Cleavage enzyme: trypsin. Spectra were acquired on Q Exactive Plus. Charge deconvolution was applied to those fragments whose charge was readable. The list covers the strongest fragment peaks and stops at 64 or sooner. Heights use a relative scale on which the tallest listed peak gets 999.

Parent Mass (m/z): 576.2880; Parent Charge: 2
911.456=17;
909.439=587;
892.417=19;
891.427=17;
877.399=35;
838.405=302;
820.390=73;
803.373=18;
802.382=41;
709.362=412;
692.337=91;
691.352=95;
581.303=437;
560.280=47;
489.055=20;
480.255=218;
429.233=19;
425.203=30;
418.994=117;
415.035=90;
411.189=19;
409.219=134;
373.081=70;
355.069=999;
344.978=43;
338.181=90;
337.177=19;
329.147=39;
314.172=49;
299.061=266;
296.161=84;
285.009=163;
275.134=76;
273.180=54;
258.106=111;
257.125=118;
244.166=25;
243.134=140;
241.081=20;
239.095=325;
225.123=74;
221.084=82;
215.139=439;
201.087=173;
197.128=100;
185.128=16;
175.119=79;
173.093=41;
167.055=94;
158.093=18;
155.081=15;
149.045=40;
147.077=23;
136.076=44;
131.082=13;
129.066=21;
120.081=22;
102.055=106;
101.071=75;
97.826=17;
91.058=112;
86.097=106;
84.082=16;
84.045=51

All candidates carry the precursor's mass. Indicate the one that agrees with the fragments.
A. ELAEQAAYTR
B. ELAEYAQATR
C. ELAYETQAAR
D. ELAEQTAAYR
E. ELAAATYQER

ELAEQTAAYR, listed as D. b and y ion matches: 7 for A, 6 for B, 6 for C, 10 for D and 5 for E.

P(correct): 0.99
Peaks accounted for:
84.045  immonium E-18
86.097  immonium L/I
101.071  immonium Q
102.055  a(1)
136.076  immonium Y
155.081  int TA-18
158.093  y(1)-17
173.093  int TA
175.119  y(1)
185.128  int LA
201.087  int AE
215.139  a(2)
225.123  b(2)-18
243.134  b(2)
258.106  int EQ
296.161  b(3)-18
314.172  b(3)
329.147  int AEQ
338.181  y(2)
409.219  y(3)
411.189  y(7)-17^2+
425.203  b(4)-18
480.255  y(4)
581.303  y(5)
691.352  y(6)-18
692.337  y(6)-17
709.362  y(6)
820.390  y(7)-18
838.405  y(7)
891.427  y(8)-18
892.417  y(8)-17
909.439  y(8)